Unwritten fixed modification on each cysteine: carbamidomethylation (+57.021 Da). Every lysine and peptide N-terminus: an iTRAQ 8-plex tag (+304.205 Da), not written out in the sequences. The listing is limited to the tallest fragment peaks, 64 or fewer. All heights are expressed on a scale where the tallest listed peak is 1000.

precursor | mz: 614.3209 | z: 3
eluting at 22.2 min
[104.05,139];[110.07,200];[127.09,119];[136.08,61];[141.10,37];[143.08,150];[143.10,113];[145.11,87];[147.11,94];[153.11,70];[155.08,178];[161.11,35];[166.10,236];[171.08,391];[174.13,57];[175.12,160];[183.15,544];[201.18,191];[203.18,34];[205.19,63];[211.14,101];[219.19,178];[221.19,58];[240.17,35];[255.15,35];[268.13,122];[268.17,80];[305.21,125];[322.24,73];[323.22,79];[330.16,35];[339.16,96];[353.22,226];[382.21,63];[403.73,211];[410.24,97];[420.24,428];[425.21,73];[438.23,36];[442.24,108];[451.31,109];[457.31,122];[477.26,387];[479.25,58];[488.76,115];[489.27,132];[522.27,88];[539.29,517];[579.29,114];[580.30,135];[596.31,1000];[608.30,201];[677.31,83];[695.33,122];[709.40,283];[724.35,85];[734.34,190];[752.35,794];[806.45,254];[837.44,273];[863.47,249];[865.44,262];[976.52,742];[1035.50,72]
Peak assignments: 175.12 (y1), 442.24 (y4), 539.29 (y5), 596.31 (y6), 709.40 (y7), 806.45 (y8), 403.73 (y8^2), 863.47 (y9), 976.52 (y10), 488.76 (y10^2), 420.24 (b1), 477.26 (b2), 608.30 (b3), 695.33 (b4), 752.35 (b5), 865.44 (b6), 1035.50 (b8), 255.15 (y2-NH3), 425.21 (y4-NH3), 522.27 (y5-NH3), 579.29 (y6-NH3), 677.31 (b4-H2O), 734.34 (b5-H2O), 580.30 (a3), 724.35 (a5), 837.44 (a6), 127.09 (GP-CO internal), 143.08 (P(ox)G-CO internal), 155.08 (GP internal), 171.08 (P(ox)G internal), 183.15 (PI-CO internal), 211.14 (PI internal), 268.13 (P(ox)GP internal), 268.17 (GPI internal), 438.23 (P(ox)GPIG internal), 104.05 (imm(M)), 305.21 (whole tag), 489.27 (y10^2 13C)
Peptide call: DGMSGLP(ox)GPIGPP(ox)GPR - 75%
Measured neutral mass: 1839.941 Da

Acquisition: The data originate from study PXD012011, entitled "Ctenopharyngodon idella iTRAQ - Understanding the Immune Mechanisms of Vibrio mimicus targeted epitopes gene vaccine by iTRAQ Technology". Species sampled: Ctenopharyngodon idella. Peptides were generated by digestion with trypsin. The spectra were recorded on Q Exactive.